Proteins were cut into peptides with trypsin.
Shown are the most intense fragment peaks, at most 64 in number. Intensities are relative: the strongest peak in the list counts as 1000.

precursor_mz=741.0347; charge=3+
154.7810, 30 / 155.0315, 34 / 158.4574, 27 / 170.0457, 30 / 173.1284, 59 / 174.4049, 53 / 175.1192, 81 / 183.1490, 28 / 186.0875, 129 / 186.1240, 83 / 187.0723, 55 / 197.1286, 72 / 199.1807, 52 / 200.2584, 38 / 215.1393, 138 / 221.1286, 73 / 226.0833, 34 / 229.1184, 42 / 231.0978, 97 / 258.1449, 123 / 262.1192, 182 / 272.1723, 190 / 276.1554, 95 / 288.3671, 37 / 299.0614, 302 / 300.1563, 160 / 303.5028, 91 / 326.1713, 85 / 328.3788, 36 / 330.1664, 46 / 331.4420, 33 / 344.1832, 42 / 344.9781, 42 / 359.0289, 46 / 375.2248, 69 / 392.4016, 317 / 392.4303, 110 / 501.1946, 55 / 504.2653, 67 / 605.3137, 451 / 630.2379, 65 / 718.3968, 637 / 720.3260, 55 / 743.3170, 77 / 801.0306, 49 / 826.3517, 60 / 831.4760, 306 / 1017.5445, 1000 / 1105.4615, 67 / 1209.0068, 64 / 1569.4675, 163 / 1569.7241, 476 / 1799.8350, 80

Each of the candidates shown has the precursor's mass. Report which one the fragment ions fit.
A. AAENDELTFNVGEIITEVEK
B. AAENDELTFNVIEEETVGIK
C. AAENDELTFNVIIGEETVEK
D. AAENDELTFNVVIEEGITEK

Answer: A, AAENDELTFNVGEIITEVEK.

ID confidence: 99%
Fragment assignments:
1017.5445 y9
718.3968 y6
605.3137 y5
831.4760 y7
262.1192 int(FN)
300.1563 int(GEI)
215.1393 int(LT)
258.1449 y2-H2O
231.0978 int(TE)
276.1554 y2
326.1713 int(ELT-H2O)
743.3170 b7
197.1286 int(LT-H2O)
375.2248 y3
504.2653 y4
1105.4615 b10
630.2379 b6
826.3517 b8-H2O
501.1946 b5
187.0723 int(GE)
330.1664 int(TEV)
229.1184 int(EV)
344.1832 int(ELT)